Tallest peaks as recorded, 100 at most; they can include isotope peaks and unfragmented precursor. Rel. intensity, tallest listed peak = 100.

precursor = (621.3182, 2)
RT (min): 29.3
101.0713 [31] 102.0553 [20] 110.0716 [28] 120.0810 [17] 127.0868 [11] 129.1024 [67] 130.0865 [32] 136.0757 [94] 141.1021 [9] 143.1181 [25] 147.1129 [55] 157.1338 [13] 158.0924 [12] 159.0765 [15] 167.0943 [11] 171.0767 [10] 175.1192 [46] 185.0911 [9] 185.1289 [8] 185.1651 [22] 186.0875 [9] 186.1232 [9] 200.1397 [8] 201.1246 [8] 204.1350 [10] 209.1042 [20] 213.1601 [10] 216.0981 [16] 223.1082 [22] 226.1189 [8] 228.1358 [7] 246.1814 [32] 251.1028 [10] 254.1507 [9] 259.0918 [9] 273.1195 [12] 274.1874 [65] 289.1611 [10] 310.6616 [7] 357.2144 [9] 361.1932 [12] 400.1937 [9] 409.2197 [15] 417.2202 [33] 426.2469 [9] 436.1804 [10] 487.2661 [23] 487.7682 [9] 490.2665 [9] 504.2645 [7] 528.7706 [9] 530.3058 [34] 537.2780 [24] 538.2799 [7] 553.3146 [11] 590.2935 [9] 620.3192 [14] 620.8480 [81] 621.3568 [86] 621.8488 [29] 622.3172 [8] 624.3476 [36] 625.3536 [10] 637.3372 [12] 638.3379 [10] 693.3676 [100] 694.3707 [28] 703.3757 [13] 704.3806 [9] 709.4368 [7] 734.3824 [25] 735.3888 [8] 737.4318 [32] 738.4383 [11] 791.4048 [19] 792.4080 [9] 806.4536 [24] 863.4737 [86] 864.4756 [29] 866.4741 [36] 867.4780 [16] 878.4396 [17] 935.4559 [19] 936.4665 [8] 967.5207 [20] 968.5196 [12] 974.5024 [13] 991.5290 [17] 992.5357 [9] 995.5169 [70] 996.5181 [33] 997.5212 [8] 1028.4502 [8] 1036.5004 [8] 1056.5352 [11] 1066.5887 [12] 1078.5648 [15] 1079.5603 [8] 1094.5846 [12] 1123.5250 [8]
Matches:
- YSQGIYIQNR: 99%
Mods: none
Molecular formula: C55H84N16O17
Calculated mass: 1240.6200 Da
Explained intensity: 32%
Bonds covered: 9 of 9
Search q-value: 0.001
Protein match: Plakophilin-2 (PKP2, A0A3Q2GT10)
Position in protein: 542-551
Species: Equus caballus
Observed mass: 1240.622 Da
Stretches of unproven order: none
Explained peaks:
* 101.0713 = Imm-Q
* 136.0757 = Imm-Y
* 158.0924 = y1-NH3
* 175.1192 = y1
* 223.1082 = a2
* 251.1028 = b2
* 273.1195 = internal-SQG
* 289.1611 = y2
* 400.1937 = y3-NH3
* 417.2202 = y3
* 436.1804 = b4
* 530.3058 = y4
* 693.3676 = y5
* 694.3707 = y5 isotope
* 806.4536 = y6
* 863.4737 = y7
* 864.4756 = y7 isotope
* 935.4559 = b8-H2O
* 936.4665 = b8-H2O isotope
* 974.5024 = y8-NH3
* 991.5290 = y8
* 992.5357 = y8 isotope
* 1078.5648 = y9
* 1079.5603 = y9 isotope
Likely interfering peptide: HASLQTTSTGSGPFTDVR, 3+, precursor 621.31. Ions: b2 209.1042, y2 274.1874, b4 409.2197, b5 537.2780, y6 734.3824, y7 791.4048, y8 878.4396, y10 1036.5004

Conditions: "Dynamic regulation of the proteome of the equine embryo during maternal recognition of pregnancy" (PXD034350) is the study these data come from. Species sampled: Equus caballus. The study examines how the proteome and transcriptome of the equine embryo change during maternal recognition of pregnancy. Embryos were collected by uterine flushing from mares on days 10 to 13 after ovulation, and proteins were compared mainly between small (≤5 mm) and large (≥7 mm) embryos. The sample: material: embryo (conceptus). The sample was digested using trypsin. Setup: Q Exactive HF, HCD.